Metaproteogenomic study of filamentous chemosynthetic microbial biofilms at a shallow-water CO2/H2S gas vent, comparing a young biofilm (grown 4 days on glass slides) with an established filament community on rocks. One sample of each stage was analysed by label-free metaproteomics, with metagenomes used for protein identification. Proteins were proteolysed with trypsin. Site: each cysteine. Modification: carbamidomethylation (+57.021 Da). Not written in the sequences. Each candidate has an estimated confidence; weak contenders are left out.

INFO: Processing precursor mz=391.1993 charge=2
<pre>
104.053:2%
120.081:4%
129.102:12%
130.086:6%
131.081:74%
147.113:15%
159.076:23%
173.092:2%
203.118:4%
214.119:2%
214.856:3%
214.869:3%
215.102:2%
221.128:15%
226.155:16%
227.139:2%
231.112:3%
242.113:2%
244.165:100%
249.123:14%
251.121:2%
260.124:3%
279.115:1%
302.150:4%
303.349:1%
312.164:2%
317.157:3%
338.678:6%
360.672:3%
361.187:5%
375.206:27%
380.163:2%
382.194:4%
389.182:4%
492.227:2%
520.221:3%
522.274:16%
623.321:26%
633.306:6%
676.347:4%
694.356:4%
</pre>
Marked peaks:
147.113 → y1 +K
244.165 → y2 +P
375.206 → y3 +M
522.274 → y4 +F
623.321 → y5 +T
312.164 → y5²⁺
694.356 → y6 +A
159.076 → b2 +SA
260.124 → b3 +T
129.102 → y1-H2O
130.086 → y1-NH3
226.155 → y2-H2O
227.139 → y2-NH3
676.347 → y6-H2O
338.678 → y6-H2O²⁺
242.113 → b3-H2O
389.182 → b4-H2O
520.221 → b5-H2O
131.081 → a2
382.194 → p-H2O²⁺
173.092 → internal AT
221.128 → internal TF-CO
231.112 → internal TF-H2O
249.123 → internal TF
251.121 → internal FM-CO
279.115 → internal FM
380.163 → internal TFM
104.053 → M immonium
120.081 → F immonium
Call: SATFMPK
Estimated confidence: confident
PTMs: none; Mass error: +0.0 ppm; Backbone bonds with an ion: 6 of 6; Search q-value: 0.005; Precursor neutral mass: 780.384 Da; Residues whose order the peaks leave open: none